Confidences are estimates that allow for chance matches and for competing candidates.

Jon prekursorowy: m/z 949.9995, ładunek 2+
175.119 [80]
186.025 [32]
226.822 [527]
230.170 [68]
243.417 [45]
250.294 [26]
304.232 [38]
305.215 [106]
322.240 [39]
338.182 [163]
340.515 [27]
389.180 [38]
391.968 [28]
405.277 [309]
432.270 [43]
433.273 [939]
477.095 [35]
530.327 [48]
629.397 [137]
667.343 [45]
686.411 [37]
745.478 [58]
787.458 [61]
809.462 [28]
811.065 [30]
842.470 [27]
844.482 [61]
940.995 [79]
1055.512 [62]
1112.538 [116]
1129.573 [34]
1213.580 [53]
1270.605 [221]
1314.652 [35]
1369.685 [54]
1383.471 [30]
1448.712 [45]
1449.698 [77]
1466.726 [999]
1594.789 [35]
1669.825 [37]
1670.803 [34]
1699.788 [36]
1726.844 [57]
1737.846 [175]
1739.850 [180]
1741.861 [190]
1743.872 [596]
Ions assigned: y1 at 175.119, y2 at 338.182, y5 at 667.343, y8 at 1055.512, y9 at 1112.538, y10 at 1213.580, y11 at 1270.605, y12 at 1369.685, y13 at 1466.726, b1 at 433.273, b2 at 530.327, b3 at 629.397, b4 at 686.411, b5 at 787.458, b6 at 844.482, y13-H2O at 1448.712, y13-NH3 at 1449.698, a1 at 405.277, precursor-H2O^2+ at 940.995, int PYQ at 389.180, tag ion at 305.215
Matches:
1. [TMTpro]-QPVGTGPYQLSEYR (99%)
Modifications: a TMTpro tag on the N-terminus | Error: -0.7 ppm | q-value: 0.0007 | Neutral mass: 1897.984 Da | Order not shown by the fragments: P7-Q9, L10-E12

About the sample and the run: Digestion enzyme: trypsin. Note that the instrument was Orbitrap Fusion Lumos.